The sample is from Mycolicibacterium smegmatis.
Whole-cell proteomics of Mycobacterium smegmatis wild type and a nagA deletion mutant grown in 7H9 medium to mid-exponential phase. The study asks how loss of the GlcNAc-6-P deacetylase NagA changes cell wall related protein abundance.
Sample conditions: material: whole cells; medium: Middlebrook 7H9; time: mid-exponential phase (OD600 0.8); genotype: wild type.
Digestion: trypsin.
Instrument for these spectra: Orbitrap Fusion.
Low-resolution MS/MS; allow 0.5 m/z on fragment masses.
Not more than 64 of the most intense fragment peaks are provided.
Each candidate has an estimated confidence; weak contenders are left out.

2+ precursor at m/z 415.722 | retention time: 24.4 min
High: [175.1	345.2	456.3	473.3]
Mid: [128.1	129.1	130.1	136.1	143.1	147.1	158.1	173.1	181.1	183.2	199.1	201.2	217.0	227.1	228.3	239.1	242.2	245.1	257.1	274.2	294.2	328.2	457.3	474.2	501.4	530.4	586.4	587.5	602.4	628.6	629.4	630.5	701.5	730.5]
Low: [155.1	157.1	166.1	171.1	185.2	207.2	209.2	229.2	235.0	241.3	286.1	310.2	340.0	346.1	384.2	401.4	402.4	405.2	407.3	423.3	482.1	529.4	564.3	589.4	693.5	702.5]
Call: EDLQAVR
Match confidence: 99%
Also possible: none
Chemical formula: C34H59N11O13
Theoretical neutral mass: 829.4294 Da
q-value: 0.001
Protein's organism: Mycolicibacterium smegmatis
Neutral mass: 829.429 Da
Order taken from the database: none
Interpreted peaks:
y(1) 175.1
y(2) 274.2
y(3) 345.2
y(4) 473.3
y(5) 586.4
y(6) 701.5
b(2) 245.1
y(1)-H2O 157.1
y(1)-NH3 158.1
y(3)-NH3 328.2
y(4)-NH3 456.3
b(2)-H2O 227.1
b(3)-H2O 340.0
a(2) 217.0
y(4)-NH3 M+1 457.3
y(4) M+1 474.2
y(5) M+1 587.5
y(6) M+1 702.5